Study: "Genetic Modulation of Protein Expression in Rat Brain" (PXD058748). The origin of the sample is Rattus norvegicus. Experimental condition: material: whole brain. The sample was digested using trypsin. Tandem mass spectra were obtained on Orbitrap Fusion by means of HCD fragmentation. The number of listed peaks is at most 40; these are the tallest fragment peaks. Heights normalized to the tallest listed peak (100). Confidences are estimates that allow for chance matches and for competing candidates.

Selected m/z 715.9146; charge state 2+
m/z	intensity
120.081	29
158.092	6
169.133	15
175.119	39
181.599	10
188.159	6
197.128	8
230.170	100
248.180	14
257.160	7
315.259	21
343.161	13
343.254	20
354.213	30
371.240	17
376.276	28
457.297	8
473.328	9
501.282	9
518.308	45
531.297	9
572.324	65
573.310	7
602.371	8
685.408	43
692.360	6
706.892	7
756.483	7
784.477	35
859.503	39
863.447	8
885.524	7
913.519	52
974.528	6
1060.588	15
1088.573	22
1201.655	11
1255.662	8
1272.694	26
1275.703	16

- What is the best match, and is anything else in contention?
  (+229.16)-INDLVEFPVR, very strong

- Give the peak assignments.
  120.081 is imm. F, 158.092 is y1-17, 169.133 is internal-PV-28, 175.119 is y1, 197.128 is internal-PV, 230.170 is intact tag, 257.160 is y2-17, 315.259 is a1, 343.161 is internal-NDL, 343.254 is b1, 354.213 is y3-17, 371.240 is y3, 457.297 is b2, 501.282 is y4-17, 518.308 is y4, 572.324 is b3, 685.408 is b4, 756.483 is a5, 784.477 is b5, 859.503 is y7, 885.524 is a6, 913.519 is b6, 974.528 is y8, 1060.588 is b7, 1088.573 is y9

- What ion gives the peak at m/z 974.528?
  The m/z 974.528 peak is y8, meaning the last 8 residues (DLVEFPVR), charge 1+.

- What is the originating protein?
  Ubiquitin carboxyl-terminal hydrolase 19 (Usp19, Q6J1Y9), residues 1160 to 1169.

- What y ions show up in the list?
  y1, y3, y4, y7, y8 and y9.

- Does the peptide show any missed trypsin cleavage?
  Zero missed sites.